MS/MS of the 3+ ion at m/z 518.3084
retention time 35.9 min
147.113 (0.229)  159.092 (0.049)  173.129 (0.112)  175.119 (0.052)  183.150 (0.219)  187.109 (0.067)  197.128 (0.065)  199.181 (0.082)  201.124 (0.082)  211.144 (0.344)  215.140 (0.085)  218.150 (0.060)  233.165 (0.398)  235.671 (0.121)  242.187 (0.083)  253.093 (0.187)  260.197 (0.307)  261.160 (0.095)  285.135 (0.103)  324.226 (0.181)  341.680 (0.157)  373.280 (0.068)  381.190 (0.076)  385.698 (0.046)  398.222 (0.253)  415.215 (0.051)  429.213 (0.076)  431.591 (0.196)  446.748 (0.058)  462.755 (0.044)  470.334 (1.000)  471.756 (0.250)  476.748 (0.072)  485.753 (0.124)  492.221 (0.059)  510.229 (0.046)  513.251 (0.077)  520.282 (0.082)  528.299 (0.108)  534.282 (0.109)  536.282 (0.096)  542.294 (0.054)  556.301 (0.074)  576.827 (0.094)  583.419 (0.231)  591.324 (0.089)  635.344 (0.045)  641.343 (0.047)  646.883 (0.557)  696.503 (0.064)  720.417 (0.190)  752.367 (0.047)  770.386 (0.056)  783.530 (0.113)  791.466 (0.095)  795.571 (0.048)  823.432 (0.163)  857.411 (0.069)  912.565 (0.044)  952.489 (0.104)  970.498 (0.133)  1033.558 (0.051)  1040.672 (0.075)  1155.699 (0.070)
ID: LFHDKESLLPLLK
Probability: 0.99
Mods: none | Formula: C74H121N17O19 | Calculated monoisotopic mass: 1551.9025 Da | Matched intensity: 74% | Bond coverage: 12 of 12 | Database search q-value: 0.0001 | Neutral mass: 1551.903 Da
What each peak is: y1 = 147.113; y2 = 260.197; y3 = 373.280; y4 = 470.334; y4(2+) = 235.671; y5 = 583.419; y6 = 696.503; y7 = 783.530; y9 = 1040.672; y10 = 1155.699; y11(2+) = 646.883; y11(3+) = 431.591; y12(2+) = 720.417; b2 = 261.160; b3 = 398.222; b4 = 513.251; b5 = 641.343; b6 = 770.386; b6(2+) = 385.698; b7 = 857.411; b7(2+) = 429.213; b8 = 970.498; b8(2+) = 485.753; b9(2+) = 542.294; y2-H2O = 242.187; b6-H2O = 752.367; b8-H2O = 952.489; b8-H2O(2+) = 476.748; a2 = 233.165; int. SL-CO = 173.129; int. LP-CO = 183.150; int. SL = 201.124; int. LP = 211.144; int. HD = 253.093; int. FH = 285.135; int. LLP = 324.226; int. HDK = 381.190; int. HDKE = 510.229

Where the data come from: Origin (species): Arabidopsis thaliana. Experimental condition: strain: PSB-D; material: cell suspension culture. Proteins were digested with trypsin. Acquisition instrument: Q Exactive.